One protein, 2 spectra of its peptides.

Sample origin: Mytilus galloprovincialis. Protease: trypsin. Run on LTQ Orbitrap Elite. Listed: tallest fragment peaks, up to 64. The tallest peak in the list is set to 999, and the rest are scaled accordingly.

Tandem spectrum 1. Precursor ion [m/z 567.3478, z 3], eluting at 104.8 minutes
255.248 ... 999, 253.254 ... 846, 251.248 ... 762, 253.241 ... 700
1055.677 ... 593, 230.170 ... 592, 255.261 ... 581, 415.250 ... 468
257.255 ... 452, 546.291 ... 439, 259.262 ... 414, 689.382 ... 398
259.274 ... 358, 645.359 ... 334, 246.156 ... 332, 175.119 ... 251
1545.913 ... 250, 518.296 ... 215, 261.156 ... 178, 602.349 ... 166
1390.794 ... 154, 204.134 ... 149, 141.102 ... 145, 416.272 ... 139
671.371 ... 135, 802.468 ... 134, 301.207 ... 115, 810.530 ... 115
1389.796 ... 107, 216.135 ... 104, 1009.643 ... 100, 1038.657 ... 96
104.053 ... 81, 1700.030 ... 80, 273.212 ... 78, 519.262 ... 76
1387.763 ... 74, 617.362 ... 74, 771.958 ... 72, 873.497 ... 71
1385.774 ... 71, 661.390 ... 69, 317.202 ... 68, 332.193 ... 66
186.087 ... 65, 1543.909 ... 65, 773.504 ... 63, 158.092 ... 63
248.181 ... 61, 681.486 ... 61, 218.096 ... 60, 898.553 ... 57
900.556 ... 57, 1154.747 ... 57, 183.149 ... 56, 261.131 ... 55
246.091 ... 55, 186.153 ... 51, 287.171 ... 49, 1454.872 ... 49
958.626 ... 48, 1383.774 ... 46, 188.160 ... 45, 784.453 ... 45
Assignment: [TMT6plex]-ANMVPIK[TMT6plex]LEAR [99%]
Marked peaks: y1 = 175.119, y2 = 246.156, y6 = 958.626, y7 = 1055.677, y8 = 1154.747, b1 = 301.207, b2 = 415.250, b3 = 546.291, b4 = 645.359, b9 = 1454.872, y1-NH3 = 158.092, y7-NH3 = 1038.657, a1 = 273.212, a3 = 518.296, a4 = 617.362, precursor = 1700.030, internal-PIK[TMT6plex]L = 681.486, internal-PIK[TMT6plex]LE = 810.530, immonium M = 104.053, cleaved tag = 230.170

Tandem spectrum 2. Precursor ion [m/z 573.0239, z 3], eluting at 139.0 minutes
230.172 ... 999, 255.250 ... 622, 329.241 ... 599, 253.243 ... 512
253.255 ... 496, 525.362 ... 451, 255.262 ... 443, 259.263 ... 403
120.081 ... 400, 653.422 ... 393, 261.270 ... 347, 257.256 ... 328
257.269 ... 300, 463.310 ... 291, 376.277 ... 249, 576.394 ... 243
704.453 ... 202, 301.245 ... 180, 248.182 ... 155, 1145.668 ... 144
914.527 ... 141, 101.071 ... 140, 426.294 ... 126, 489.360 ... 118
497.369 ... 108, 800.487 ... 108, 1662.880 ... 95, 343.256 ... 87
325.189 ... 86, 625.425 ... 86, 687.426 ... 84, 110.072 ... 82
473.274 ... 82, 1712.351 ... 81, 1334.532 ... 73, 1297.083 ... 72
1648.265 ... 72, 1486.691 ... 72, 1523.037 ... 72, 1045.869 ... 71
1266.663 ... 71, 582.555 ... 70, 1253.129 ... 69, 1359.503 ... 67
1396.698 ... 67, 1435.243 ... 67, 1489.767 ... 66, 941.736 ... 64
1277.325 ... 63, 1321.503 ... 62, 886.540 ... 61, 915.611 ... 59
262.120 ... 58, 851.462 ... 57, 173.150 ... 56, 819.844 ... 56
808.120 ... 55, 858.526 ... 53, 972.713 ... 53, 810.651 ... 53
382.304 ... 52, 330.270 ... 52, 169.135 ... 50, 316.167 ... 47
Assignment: [TMT6plex]-VPVQFNVQLSK[TMT6plex] [99%]
Marked peaks: y1 = 376.277, y2 = 463.310, y3 = 576.394, y4 = 704.453, b1 = 329.241, b2 = 426.294, b3 = 525.362, b4 = 653.422, b5 = 800.487, b6 = 914.527, y4-NH3 = 687.426, a1 = 301.245, a3 = 497.369, a4 = 625.425, a6 = 886.540, internal-PVQ = 325.189, immonium Q = 101.071, immonium F = 120.081, cleaved tag = 230.172

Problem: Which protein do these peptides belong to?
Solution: Uncharacterized protein (MGAL_10B007857, A0A8B6DKJ4).

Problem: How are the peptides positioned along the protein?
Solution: ANMVPIKLEAR (420-430), VPVQFNVQLSK (480-490).

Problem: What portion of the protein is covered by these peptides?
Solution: The sequence coverage is 22 of 576 residues, equal to 4%.